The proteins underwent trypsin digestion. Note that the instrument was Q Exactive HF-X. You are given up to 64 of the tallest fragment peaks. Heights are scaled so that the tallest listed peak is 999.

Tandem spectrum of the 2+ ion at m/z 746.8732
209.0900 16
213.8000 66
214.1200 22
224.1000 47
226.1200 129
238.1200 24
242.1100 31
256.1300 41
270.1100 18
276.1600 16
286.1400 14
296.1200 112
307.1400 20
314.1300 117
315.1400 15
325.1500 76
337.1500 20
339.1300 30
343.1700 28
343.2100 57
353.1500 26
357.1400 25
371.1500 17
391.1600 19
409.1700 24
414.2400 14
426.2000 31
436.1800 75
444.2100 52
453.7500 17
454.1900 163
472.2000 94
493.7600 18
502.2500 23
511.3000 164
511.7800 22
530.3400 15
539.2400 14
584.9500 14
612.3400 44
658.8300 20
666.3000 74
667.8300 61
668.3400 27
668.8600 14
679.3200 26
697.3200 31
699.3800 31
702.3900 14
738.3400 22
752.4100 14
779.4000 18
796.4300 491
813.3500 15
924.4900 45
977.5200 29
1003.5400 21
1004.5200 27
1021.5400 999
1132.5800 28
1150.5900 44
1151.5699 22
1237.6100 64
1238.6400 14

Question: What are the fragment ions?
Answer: y3 +PAR = 343.21, y4 +A = 414.24, y5 +P = 511.30, y6 +T = 612.34, y7 +S = 699.38, y8 +P = 796.43, y9 +Q = 924.49, y10 +P = 1021.54, y11 +E = 1150.59, y12 +S = 1237.61, y13²⁺ +P = 667.83, b3 +TGP = 256.13, b5 +SE = 472.20, b7 +PQ = 697.32, y8-NH3 = 779.40, y9-H2O²⁺ = 453.75, y10-H2O = 1003.54, y10-NH3 = 1004.52, y11-H2O = 1132.58, y13-H2O²⁺ = 658.83, b3-H2O = 238.12, b4-H2O = 325.15, b5-H2O = 454.19, a5 = 444.21, int. PQ = 226.12, int. PST = 286.14

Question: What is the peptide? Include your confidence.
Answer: TGPSEPQPSTPAPAR
P(correct): 0.99

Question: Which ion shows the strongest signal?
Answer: For m/z 1021.5400, the assignment is y10: the last 10 residues (PQPSTPAPAR), charge 1+.

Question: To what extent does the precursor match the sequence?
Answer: Calculated m/z 746.8732 implies an error of +0.1 ppm.

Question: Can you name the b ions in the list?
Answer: b3, b5 and b7.

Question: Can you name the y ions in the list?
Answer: y3, y4, y5, y6, y7, y8, y9, y10, y11, y12 and y13.